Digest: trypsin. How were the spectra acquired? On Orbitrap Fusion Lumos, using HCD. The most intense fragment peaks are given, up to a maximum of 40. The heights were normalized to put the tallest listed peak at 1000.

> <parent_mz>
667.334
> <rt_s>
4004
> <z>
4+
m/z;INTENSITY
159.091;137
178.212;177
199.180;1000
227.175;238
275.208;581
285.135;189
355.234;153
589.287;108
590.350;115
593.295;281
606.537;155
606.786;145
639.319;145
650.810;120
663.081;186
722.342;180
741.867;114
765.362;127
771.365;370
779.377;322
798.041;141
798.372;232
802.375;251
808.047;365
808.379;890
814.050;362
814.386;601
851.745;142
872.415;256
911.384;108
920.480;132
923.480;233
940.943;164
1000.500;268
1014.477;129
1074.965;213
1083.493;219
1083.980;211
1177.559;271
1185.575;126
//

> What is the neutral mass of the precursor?
Result 2665.307 Da; calc: (m/z − 1.00728) × 4.

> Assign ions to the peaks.
275.208 y2 +KK, 590.350 y5 +TVD, 1000.500 y9, 1185.575 y11 +GQ, 593.295 y11(2+), 650.810 y12(2+) +D, 779.377 y15(2+) +GSL, 872.415 y16(2+) +W, 940.943 y17(2+) +H, 1014.477 y18(2+) +F, 722.342 y19(3+) +H, 771.365 y20(3+) +F, 814.050 y21(3+) +Q, 851.745 y22(3+) +I, 227.175 b2 +LI, 355.234 b3 +Q, 923.480 b7, 798.041 b21(3+), 741.867 y14-H2O(2+), 199.180 a2, 663.081 precursor-NH3(4+), 285.135 internal FH, 159.091 immonium W, 798.372 b21(3+) 13C, 814.386 y21(3+) 13C

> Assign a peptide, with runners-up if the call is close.
1. LIQFHFHWGSLDGQGSEHTVDKK [confident]